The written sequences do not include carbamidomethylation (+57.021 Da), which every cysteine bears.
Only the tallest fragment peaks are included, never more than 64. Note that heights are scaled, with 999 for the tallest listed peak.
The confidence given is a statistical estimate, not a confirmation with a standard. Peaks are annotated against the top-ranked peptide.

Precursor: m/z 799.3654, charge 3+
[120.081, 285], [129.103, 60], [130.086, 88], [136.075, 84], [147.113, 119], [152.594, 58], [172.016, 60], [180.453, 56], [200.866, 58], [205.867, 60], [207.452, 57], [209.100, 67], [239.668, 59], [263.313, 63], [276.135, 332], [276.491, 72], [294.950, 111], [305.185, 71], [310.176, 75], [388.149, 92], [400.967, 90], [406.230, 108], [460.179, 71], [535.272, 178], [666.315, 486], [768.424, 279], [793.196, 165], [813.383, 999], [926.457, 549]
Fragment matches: 147.11 is y1 +K, 305.19 is y3 +SA, 406.23 is y4 +T, 535.27 is y5 +E, 666.32 is y6 +M, 813.38 is y7 +F, 926.46 is y8 +L, 276.14 is b2 +FQ, 129.10 is y1-H2O, 130.09 is y1-NH3, 388.15 is b3-NH3, 120.08 is imm F, 136.08 is imm Y
Candidates, best first:
- FQEAQSYADDNSLLFMETSAK via the M+1 peak 0.90
Cleavages seen: 8 of 20; Organism: Homo sapiens; Residues the ladder does not order: F1-Q2, E3-L13, S19-A20

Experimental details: Species of origin: Homo sapiens. The spectra were recorded with HCD fragmentation.